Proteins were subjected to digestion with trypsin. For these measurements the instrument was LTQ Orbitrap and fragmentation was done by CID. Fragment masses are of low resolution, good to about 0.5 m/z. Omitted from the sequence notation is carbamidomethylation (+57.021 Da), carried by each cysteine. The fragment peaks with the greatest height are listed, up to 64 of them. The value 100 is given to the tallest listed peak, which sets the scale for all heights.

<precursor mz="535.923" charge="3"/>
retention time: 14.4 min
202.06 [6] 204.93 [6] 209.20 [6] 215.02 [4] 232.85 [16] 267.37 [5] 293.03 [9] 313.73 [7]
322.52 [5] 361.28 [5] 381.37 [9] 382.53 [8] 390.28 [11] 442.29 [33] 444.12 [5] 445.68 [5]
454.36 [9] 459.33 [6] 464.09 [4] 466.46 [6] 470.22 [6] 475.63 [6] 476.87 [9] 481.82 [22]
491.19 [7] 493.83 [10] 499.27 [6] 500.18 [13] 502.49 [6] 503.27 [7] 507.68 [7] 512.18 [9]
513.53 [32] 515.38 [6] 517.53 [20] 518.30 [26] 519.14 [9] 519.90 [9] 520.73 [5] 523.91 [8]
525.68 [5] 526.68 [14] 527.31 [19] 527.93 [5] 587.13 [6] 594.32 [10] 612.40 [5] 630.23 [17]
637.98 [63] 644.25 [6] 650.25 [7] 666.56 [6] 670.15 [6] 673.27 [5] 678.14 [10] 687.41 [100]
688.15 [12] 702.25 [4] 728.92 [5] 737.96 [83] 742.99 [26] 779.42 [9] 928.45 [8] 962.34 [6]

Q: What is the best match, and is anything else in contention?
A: MTVSEEREPADVSR, probability 99%

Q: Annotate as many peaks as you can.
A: 361.28 -> y3 | 644.25 -> y6 | 594.32 -> y10^2 | 637.98 -> y11^2 | 687.41 -> y12^2 | 737.96 -> y13^2 | 962.34 -> b8 | 481.82 -> b8^2 | 215.02 -> b2-H2O

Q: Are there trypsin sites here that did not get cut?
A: 1 missed, following R7.

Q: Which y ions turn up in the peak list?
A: y3, y6, y10, y11, y12 and y13.